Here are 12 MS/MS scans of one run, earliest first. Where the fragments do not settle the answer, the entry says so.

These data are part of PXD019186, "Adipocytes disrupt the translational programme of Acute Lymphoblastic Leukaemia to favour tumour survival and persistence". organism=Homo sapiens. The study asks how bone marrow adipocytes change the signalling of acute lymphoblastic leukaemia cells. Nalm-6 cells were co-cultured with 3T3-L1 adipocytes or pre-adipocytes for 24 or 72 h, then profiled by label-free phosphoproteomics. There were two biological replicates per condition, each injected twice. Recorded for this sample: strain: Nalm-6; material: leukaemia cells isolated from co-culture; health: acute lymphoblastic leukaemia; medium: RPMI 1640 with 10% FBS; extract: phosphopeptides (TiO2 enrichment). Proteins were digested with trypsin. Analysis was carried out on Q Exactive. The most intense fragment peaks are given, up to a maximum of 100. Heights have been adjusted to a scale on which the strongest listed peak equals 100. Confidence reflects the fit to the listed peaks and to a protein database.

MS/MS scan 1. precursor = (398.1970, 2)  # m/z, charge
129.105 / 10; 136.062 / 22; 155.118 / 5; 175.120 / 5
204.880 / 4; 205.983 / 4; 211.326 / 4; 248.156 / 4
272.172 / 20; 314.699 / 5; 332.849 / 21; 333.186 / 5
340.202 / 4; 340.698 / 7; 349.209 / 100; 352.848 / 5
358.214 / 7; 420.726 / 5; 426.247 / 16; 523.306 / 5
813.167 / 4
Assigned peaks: 272.172 is y2 | 175.120 is y1
ID: SNHGQPR
P(correct): 0.40

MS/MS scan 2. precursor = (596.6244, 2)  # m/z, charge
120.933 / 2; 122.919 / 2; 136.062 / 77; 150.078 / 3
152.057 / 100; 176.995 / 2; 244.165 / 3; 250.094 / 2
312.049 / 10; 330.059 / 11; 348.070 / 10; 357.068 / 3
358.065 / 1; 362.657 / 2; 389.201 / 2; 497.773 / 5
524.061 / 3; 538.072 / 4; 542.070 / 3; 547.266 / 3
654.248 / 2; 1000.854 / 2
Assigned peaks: no ion series assigned
ID: no reliable match

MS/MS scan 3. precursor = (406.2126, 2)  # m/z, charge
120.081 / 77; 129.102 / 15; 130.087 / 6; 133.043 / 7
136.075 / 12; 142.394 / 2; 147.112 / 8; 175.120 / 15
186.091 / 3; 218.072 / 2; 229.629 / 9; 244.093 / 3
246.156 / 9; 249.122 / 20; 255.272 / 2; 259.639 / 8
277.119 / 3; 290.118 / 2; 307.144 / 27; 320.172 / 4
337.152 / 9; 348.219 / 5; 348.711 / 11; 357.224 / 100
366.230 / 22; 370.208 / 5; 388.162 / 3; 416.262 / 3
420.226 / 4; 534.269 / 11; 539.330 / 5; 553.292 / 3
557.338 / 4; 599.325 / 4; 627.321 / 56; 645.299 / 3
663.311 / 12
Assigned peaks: no ion series assigned
ID: no confident match

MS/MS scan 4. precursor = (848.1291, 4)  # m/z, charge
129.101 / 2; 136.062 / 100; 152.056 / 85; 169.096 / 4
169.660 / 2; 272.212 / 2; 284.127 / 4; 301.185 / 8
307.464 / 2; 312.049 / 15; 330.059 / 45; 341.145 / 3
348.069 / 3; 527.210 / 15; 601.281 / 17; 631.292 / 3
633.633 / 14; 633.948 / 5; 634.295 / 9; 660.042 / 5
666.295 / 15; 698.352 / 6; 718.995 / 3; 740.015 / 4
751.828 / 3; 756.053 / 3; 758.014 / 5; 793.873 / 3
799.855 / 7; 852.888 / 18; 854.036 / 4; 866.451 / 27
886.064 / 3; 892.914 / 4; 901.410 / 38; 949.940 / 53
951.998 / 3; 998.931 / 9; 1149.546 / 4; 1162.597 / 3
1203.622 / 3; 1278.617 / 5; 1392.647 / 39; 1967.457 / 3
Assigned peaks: no ion series assigned
ID: no peptide assigned

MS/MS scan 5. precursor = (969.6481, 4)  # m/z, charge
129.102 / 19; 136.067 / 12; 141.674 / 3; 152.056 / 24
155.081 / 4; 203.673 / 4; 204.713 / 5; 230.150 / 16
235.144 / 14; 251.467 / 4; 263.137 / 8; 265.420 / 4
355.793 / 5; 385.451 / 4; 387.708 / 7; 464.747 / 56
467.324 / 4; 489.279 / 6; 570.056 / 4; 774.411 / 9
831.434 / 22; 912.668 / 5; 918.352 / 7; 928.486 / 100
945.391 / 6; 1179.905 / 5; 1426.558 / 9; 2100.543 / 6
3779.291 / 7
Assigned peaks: 1426.558 is b12
ID: S(ph)PSKEVS(ph)HITAEFEIETKM(ox)EEASDTC(cam)EADC(cam)LR
P(correct): 0.10
Alternative assignments: S(ph)PS(ph)KEVSHITAEFEIETKM(ox)EEASDTC(cam)EADC(cam)LR 0.10; S(ph)PSKEVSHITAEFEIET(ph)KM(ox)EEASDTC(cam)EADC(cam)LR 0.05; S(ph)PSKEVSHIT(ph)AEFEIETKM(ox)EEASDTC(cam)EADC(cam)LR 0.05

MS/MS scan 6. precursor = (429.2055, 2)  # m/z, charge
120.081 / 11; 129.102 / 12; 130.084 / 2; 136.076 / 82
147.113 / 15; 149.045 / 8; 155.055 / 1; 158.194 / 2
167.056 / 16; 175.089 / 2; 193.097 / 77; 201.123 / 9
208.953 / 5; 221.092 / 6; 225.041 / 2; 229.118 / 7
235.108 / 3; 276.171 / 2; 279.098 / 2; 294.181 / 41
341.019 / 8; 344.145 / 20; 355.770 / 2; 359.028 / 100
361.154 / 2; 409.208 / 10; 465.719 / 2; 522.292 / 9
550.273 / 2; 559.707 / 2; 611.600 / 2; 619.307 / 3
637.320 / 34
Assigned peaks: 136.076 is Y immonium | 294.181 is y2 | 147.113 is y1 | 129.102 is y1-H2O | 120.081 is F immonium | 409.208 is y3 | 201.123 is a2 | 229.118 is b2 | 276.171 is y2-H2O
ID: DLYGDFK
P(correct): 0.30

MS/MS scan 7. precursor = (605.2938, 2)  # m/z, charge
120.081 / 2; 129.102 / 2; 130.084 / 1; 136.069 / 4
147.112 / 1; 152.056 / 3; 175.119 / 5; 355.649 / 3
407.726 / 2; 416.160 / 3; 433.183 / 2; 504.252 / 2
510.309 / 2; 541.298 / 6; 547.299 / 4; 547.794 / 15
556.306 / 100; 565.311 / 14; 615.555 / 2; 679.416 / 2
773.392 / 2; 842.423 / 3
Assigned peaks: no ion series assigned
ID: no confident match

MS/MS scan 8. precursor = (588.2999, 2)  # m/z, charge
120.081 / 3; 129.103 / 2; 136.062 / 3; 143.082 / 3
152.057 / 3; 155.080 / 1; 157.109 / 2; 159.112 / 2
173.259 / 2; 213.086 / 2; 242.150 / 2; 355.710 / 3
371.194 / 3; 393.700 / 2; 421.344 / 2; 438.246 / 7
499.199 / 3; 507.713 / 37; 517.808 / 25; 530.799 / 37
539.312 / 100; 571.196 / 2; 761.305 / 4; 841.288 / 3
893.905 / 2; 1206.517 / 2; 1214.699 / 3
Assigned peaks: no ion series assigned
ID: unknown

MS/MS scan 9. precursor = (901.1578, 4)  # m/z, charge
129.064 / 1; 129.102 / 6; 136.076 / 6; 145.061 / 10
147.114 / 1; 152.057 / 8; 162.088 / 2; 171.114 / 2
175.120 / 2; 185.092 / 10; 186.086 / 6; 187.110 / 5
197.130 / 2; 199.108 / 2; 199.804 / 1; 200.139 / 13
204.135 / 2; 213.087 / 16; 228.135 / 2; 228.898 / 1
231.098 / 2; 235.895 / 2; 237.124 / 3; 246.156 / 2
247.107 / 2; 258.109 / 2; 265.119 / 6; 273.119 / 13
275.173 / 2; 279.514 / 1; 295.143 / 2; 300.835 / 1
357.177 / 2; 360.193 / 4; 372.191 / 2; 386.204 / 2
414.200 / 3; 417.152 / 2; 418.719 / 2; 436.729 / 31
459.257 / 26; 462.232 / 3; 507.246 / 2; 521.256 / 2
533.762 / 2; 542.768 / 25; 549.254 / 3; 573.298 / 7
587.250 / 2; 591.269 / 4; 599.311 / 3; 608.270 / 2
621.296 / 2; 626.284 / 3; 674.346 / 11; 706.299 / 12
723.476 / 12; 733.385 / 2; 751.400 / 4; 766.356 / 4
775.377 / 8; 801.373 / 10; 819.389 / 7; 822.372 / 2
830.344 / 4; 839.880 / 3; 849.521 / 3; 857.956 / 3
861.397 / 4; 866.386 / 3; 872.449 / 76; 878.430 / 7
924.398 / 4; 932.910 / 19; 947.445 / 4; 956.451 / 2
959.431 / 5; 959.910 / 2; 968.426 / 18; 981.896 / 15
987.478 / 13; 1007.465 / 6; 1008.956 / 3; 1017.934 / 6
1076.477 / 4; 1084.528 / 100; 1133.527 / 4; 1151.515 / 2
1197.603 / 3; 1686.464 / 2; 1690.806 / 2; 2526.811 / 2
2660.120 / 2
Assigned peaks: 1084.528 is y11 | 872.449 is y9 | 436.729 is y9^2+ | 459.257 is y5 | 542.768 is y11^2+ | 932.910 is b17-H3PO4^2+ | 968.426 is b18-H3PO4^2+ | 213.087 is PD internal | 981.896 is b17^2+ | 987.478 is y10 | 273.119 is SGQ internal | 674.346 is y7 | 185.092 is PS internal | 145.061 is GS internal | 878.430 is b7 | 573.298 is y6 | 129.102 is y1-H2O | 186.086 is GQ internal | 265.119 is b2 | 136.076 is Y immonium | 1007.465 is b8 | 187.110 is y2-NH3 | 924.398 is b16^2+ | 360.193 is b3-H2O | 861.397 is b7-NH3 | 1133.527 is b10-H2O | 1197.603 is y12 | 237.124 is a2 | 414.200 is PTTN internal | 599.311 is y12^2+ | 626.284 is PDPTTN internal | 839.880 is b15-H3PO4^2+ | 258.109 is ADA internal | 1151.515 is b10 | 507.246 is b4 | 247.107 is b2-H2O | 621.296 is b5 | 386.204 is SGQL internal | 275.173 is y3 | 199.108 is PT internal | 533.762 is y11-H2O^2+ | 204.135 is y2 | 357.177 is LEN internal | 231.098 is TE internal | 171.114 is AV internal | 372.191 is ENK internal | 147.114 is y1
ID: YTLENKEEGSLS(ph)DTEADAVSGQLPDPTTNPSAGK
P(correct): 0.65
Alternative assignments: YTLENKEEGSLSDT(ph)EADAVSGQLPDPTTNPSAGK 0.20; YTLENKEEGS(ph)LSDTEADAVSGQLPDPTTNPSAGK 0.10
Protein: Leucine-rich repeat-containing protein 47 (LRRC47, Q8N1G4)

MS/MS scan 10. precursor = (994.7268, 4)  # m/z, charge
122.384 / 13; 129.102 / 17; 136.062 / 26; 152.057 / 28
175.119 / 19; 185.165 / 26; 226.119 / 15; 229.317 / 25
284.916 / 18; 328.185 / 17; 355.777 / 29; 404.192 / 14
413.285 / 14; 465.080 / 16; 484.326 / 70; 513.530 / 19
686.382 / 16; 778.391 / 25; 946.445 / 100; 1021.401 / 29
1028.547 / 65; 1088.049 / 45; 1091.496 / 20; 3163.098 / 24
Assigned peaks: no ion series assigned
ID: unknown

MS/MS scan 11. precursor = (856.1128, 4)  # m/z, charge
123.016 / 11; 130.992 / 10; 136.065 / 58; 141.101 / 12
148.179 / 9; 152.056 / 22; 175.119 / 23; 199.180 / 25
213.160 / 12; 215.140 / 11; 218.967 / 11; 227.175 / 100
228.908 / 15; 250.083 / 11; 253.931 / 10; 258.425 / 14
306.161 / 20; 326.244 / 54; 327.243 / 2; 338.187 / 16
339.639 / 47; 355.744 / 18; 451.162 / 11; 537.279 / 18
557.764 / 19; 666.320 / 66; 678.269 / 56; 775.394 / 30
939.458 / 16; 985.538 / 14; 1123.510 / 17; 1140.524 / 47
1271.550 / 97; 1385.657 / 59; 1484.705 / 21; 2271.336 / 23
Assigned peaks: no ion series assigned
ID: unassigned

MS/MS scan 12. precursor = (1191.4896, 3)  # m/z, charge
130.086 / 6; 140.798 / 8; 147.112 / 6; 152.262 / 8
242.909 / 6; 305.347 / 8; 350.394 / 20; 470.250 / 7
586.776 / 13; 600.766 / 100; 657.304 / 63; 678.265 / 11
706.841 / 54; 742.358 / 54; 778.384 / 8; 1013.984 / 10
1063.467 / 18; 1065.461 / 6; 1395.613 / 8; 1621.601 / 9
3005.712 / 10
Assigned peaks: no ion series assigned
ID: no reliable match